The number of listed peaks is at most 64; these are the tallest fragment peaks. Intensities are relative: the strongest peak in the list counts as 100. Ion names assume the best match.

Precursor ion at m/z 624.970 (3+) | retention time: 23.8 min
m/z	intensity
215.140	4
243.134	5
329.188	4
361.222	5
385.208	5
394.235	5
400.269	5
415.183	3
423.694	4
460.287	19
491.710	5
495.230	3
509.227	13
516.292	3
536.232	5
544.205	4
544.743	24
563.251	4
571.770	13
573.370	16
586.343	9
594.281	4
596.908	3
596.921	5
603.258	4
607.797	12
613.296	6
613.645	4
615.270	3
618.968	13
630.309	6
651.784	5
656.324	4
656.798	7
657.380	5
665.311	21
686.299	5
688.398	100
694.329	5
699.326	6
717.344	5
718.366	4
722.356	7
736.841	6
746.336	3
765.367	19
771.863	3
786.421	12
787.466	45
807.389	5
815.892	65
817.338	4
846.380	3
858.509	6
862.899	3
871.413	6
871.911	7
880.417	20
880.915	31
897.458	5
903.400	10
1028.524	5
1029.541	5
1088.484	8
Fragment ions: [(400.269, "y3 +RPK"), (586.343, "y4 +W"), (657.380, "y5 +A"), (786.421, "y6 +E"), (1028.524, "y8 +NQ"), (607.797, "y10^2+ +GE"), (665.311, "y11^2+ +D"), (765.367, "y13^2+ +SI"), (815.892, "y14^2+ +T"), (880.417, "y15^2+ +E"), (243.134, "b2 +IE"), (897.458, "y7-NH3"), (656.798, "y11-NH3^2+"), (871.413, "y15-H2O^2+"), (215.140, "a2"), (618.968, "parent-H2O^3+"), (415.183, "int(IDGE)"), (871.911, "y15-H2O^2+ M+1"), (880.915, "y15^2+ M+1")]
Possible identities:
1. IETSIDGENQEAWRPK: 0.99
Modified residues: none
Chemical formula: C80H125N23O29
Monoisotopic mass: 1871.9014 Da
Bonds covered: 10 of 15
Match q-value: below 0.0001
Stretches of unproven order: S4-I5, G7-E8, N9-Q10, R14-K16
Probable co-eluting peptide: TVKGEDSEGNAVDIVVSR, 3+, precursor 625.65. Ions: y4 460.287, y5 573.370, b6 630.309, y6 688.398, b7 717.344, y7 787.466, b8 846.380, b9 903.400, b11 1088.484

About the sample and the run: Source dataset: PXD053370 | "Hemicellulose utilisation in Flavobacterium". Biological source: Flavobacterium sp. F52. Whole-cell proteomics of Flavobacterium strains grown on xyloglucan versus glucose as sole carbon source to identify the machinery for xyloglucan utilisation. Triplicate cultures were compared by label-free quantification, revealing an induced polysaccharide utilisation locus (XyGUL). Sample conditions: strain: DSM2064 (UW101); material: whole cells; medium: minimal A medium with xyloglucan. Protease: trypsin. Measured on Orbitrap Fusion.